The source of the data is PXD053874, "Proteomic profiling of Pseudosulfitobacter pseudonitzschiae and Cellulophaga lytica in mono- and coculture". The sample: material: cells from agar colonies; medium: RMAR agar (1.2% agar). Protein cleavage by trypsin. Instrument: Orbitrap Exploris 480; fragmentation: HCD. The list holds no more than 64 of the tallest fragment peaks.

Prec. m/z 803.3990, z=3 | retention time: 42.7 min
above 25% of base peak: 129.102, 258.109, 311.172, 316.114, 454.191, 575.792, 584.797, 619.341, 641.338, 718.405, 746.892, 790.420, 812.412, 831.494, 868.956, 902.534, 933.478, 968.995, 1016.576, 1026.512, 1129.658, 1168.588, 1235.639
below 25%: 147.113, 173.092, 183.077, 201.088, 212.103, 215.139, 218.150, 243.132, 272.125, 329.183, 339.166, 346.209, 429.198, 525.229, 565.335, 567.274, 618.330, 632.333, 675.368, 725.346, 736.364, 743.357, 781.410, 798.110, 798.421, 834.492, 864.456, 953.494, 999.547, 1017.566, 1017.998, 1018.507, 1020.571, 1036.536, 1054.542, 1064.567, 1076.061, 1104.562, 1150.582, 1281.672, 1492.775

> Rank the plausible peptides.
  EAGVDAELMGSLGNSIKNFEGAAK (prob. 99%)

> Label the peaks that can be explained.
1026.512 y20++ | 812.412 y16++ | 746.892 y15++ | 868.956 y17++ | 129.102 y1-H2O+ | 933.478 y18++ | 968.995 y19++ | 454.191 b5-H2O+ | 1235.639 y12+ | 258.109 b3+ | 316.114 int. DAE | 173.092 a2+ | 183.077 b2-H2O+ | 329.183 y4-NH3+ | 339.166 b4-H2O+ | 1104.562 y22++ | 525.229 b6-H2O+ | 201.088 b2+ | 1018.507 y20-NH3++ isotope | 736.364 y7+ | 272.125 int. GVD | 864.456 y8+ | 429.198 int. DAEL | 346.209 y4+ | 1064.567 y10+ | 1492.775 y15+ | 147.113 y1+ | 1017.998 y20-NH3++ | 618.330 y12++ | 218.150 y2+
Likely interfering peptide: ELQDKEPLTNLLNALVTENKK (3+), giving 243.132 b2+ | 619.341 y5+ | 743.357 b6+ | 831.494 y7+ | 902.534 y8+ | 953.494 b8+ | 1016.576 y9+ | 1054.542 b9+ | 1129.658 y10+ | 1168.588 b10+ | 1281.672 b11+